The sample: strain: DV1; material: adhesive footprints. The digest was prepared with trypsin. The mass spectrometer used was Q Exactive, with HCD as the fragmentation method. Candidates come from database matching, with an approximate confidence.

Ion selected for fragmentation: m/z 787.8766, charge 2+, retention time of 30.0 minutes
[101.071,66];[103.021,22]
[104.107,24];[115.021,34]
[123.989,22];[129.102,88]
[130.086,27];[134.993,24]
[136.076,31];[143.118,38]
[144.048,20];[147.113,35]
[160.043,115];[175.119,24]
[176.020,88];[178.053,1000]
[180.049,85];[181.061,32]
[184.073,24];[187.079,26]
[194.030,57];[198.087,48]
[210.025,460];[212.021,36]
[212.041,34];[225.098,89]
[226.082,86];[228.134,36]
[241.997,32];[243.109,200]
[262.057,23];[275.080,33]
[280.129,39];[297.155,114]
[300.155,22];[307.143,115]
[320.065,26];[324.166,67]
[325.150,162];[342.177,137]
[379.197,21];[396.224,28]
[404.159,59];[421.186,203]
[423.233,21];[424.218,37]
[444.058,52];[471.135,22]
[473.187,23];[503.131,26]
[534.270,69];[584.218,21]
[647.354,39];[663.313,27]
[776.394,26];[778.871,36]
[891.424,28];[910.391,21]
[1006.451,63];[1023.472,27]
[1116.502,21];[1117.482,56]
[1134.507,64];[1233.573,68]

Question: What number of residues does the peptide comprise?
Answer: 13 residues in total.

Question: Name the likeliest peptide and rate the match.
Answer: {"QNVVQDDELINC[Carbamidomethyl]K": "99%"}

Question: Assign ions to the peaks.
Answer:
421.186 → y3+
243.109 → b2+
325.150 → b3-NH3+
342.177 → b3+
307.143 → y2+
225.098 → b2-H2O+
129.102 → y1-H2O+
226.082 → b2-NH3+
534.270 → y4+
1233.573 → y10+
324.166 → b3-H2O+
101.071 → a1+
1134.507 → y9+
1006.451 → y8+
404.159 → y3-NH3+
1117.482 → y9-NH3+
647.354 → y5+
424.218 → b4-NH3+
778.871 → parent-H2O++
147.113 → y1+
891.424 → y7+
130.086 → y1-NH3+
1023.472 → b9-H2O+
776.394 → y6+
473.187 → internal DDEL
1116.502 → y9-H2O+
423.233 → b4-H2O+
910.391 → b8-H2O+